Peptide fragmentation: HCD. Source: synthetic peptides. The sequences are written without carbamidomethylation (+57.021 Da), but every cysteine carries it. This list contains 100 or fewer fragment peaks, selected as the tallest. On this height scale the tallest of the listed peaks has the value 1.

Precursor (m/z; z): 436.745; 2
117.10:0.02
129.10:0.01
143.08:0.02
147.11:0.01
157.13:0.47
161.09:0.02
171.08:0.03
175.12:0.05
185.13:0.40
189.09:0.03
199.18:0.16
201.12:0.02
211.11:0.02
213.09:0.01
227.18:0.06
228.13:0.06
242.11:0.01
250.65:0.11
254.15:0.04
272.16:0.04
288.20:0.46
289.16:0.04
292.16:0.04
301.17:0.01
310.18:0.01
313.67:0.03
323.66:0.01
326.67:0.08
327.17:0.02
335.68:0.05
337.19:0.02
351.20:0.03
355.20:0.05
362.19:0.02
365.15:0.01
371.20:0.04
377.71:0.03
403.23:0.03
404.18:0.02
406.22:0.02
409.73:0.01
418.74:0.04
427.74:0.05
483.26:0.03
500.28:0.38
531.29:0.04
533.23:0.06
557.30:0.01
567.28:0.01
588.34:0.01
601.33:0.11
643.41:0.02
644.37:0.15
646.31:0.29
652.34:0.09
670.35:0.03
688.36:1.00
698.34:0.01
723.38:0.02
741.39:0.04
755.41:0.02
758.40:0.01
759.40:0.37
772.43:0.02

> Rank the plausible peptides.
LASTPDLR (confidence 99%)

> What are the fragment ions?
a2 157.13; internal-ST-CO 161.09; internal-ST-H2O 171.08; y1 175.12; b2 185.13; internal-ST 189.09; internal-PD 213.09; y4(2+) 250.65; b3-H2O 254.15; b3 272.16; y2 288.20; y5-H2O(2+) 292.16; y5(2+) 301.17; y6-H2O(2+) 335.68; b4-H2O 355.20; y7-H2O(2+) 371.20; y3 403.23; precursor-H2O(2+) 427.74; y4-NH3 483.26; y4 500.28; b6-H2O 567.28; y5 601.33; y6-H2O 670.35; y6 688.36; y7-H2O 741.39; y7 759.40

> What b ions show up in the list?
b2 and b3.

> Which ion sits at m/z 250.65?
Peak at m/z 250.65, assigned y4(2+): the last 4 residues (PDLR), charge 2+.